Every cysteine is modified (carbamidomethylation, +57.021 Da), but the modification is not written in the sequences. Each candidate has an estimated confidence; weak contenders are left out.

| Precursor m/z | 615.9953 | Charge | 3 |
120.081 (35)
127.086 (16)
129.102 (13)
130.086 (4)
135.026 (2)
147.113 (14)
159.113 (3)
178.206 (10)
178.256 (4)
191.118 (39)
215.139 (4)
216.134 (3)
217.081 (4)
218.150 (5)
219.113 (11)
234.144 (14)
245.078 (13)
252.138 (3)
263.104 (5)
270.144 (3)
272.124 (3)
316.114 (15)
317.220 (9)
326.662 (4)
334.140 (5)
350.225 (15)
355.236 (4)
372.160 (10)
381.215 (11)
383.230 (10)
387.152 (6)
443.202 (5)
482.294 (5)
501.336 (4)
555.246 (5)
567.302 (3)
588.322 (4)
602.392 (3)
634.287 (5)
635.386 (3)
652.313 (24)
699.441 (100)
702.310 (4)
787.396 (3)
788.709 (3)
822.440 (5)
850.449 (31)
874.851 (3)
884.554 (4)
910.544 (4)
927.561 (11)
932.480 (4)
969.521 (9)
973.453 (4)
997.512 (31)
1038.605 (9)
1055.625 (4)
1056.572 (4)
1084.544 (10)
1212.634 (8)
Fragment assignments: 147.113 = y(1) +K, 218.150 = y(2) +A, 317.220 = y(3) +V, 159.113 = y(3)++, 501.336 = y(5) +AI, 602.392 = y(6) +T, 699.441 = y(7) +P, 350.225 = y(7)++, 927.561 = y(9) +GK[+43.0058], 1055.625 = y(10) +Q, 219.113 = b(2) +AF, 334.140 = b(3) +D, 850.449 = b(17)++, 129.102 = y(1)-H2O, 130.086 = y(1)-NH3, 910.544 = y(9)-NH3, 1038.605 = y(10)-NH3, 191.118 = a(2), 217.081 = int. DE-CO, 245.078 = int. DE, 263.104 = int. FD, 270.144 = int. PTA, 272.124 = int. EAA, 316.114 = int. DEA, 355.236 = int. AIVA, 383.230 = int. PTAI, 387.152 = int. DEAA, 482.294 = int. PTAIV, 120.081 = imm. F
Peptide: AFDEAASVQGK[+43.0058]PTAIVAK
Confidence in the match: 0.85
Also possible: something else 0.15
Formula: C81H132N22O27
Theoretical neutral mass: 1844.9632 Da
Source protein: transketolase (LOC113499721, A0A7E5W6G7)
Neutral mass: 1844.964 Da
Residues the ladder does not order: A1-F2, E4-V8, G10-K11, A14-I15

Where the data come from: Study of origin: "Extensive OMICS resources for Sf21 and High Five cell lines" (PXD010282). Organisms in this study: Spodoptera frugiperda and Trichoplusia ni. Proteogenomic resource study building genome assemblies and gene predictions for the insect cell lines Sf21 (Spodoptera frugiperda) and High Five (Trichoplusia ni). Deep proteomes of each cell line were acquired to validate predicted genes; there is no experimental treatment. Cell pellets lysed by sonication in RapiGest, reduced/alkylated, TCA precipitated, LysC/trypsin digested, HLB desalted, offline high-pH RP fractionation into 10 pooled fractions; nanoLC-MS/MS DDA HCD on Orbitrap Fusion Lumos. Experimental condition: strain: High Five; material: cells; extract: tryptic peptides, high pH reversed-phase prefractionated; method: MaxQuant Andromeda peak list, HCD FTMS. The digestion used trypsin. Fragments with a clear isotope pattern were recalculated as singly charged ions.